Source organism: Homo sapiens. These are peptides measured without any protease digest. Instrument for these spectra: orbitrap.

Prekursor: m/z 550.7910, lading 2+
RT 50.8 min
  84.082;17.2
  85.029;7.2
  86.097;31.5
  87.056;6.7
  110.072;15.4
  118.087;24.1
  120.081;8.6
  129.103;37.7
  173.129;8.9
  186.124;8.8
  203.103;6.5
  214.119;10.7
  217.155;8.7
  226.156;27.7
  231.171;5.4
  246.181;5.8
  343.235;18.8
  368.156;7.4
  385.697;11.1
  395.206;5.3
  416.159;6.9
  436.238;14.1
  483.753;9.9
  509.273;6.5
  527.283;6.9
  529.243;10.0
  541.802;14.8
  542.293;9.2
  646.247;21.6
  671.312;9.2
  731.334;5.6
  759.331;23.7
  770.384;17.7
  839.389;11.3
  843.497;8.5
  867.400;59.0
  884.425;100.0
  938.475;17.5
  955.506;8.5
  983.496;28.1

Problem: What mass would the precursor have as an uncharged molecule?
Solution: 1099.567 Da, obtained as 2 × (m/z − 1.00728).

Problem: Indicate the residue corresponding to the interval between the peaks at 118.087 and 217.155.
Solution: Observed 99.068, residue mass 99.068, matched to valine (V).

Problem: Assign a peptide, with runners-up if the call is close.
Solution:
1. KEHFEVNVV [confident]

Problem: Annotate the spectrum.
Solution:
- 84.082: imm(K-NH3)
- 87.056: imm(N)
- 110.072: imm(H)
- 118.087: y1
- 120.081: imm(F)
- 186.124: int. VN-CO
- 214.119: int. VN
- 217.155: y2
- 385.697: b6++
- 395.206: b3
- 671.312: b5
- 770.384: b6
- 867.400: b7-NH3
- 884.425: b7
- 955.506: a8
- 983.496: b8
Another precursor seems to contribute: TEHYDIPKV, charge 2, m/z 551.29; its peaks: y2 246.181, y3 343.235, b3 368.156, b5 646.247, b6 759.331